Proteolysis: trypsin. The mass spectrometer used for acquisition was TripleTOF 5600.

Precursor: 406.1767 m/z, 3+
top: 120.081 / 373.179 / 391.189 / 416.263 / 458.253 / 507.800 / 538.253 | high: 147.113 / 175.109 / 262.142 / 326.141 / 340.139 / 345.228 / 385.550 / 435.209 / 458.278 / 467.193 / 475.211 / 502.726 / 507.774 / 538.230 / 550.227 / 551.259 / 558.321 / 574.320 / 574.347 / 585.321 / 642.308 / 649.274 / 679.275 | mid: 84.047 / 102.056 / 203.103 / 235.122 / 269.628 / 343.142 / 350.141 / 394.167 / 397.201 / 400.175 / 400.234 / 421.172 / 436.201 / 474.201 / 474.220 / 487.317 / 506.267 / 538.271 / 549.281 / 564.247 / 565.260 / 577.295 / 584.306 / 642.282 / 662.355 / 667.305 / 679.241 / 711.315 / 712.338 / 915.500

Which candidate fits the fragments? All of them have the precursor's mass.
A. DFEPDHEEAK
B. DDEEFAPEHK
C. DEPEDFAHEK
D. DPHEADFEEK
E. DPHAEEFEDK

Candidate E: DPHAEEFEDK. Tally of matched b and y ions: 1 for A, 1 for B, 1 for C, 6 for D and 11 for E.

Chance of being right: 99%
Matched peaks: 102.056 -> imm(E), 120.081 -> imm(F), 147.113 -> y1, 262.142 -> y2, 269.628 -> y4(2+), 340.139 -> b6(2+), 350.141 -> b3, 373.179 -> y3-H2O, 391.189 -> y3, 400.175 -> precursor-H2O(3+), 467.193 -> internal-HAEE, 502.726 -> y8(2+), 538.253 -> y4, 550.227 -> b5, 551.259 -> y9(2+), 564.247 -> internal-PHAEE, 649.274 -> y5-H2O, 667.305 -> y5, 679.275 -> b6, 711.315 -> internal-PHAEEF